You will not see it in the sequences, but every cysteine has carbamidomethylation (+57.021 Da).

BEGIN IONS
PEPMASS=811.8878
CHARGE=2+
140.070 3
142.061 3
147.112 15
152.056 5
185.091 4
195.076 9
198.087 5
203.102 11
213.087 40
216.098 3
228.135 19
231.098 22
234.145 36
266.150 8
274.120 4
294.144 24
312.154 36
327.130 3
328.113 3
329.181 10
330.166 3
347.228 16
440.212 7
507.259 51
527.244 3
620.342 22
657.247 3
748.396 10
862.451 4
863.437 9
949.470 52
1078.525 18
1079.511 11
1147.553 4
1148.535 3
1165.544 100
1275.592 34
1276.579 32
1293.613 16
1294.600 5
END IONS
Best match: ETVQSESNQICLSK (almost certain, 99%)
PTMs: only the fixed ones | Formula: C65H111N19O27S | Calculated monoisotopic mass: 1621.7618 Da | Error: -0.4 ppm | Matched intensity: 86% | Backbone bonds with an ion: 12 of 13 | Protein: Elongation factor 2 (eef-2, P29691) | Species: Caenorhabditis elegans
Explained peaks:
y1	147.11
y2	234.15
y3	347.23
y4	507.26
y5	620.34
y6	748.40
y7	862.45
y8	949.47
y9	1078.53
y10	1165.54
y11	1293.61
b2	231.10
b3	330.17
y10-H2O	1147.55
y10-NH3	1148.54
y11-H2O	1275.59
y11-NH3	1276.58
b2-H2O	213.09
b3-H2O	312.15
b4-H2O	440.21
b5-H2O	527.24
a2	203.10
int. QS-H2O	198.09
int. QS	216.10
int. VQ	228.14
int. IC	274.12
int. TVQ	329.18

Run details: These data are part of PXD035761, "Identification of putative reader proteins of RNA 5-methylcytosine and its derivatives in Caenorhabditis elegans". Origin (species): Caenorhabditis elegans. Sample conditions: material: whole worm lysate, RNA bait pulldown; time: gravid adult; medium: NGM plates with E. coli HB101. The protein sample was treated with trypsin for digestion. The mass spectrometer was Q Exactive. Fragment m/z values are singly charged equivalents where a charge could be assigned, and as recorded otherwise.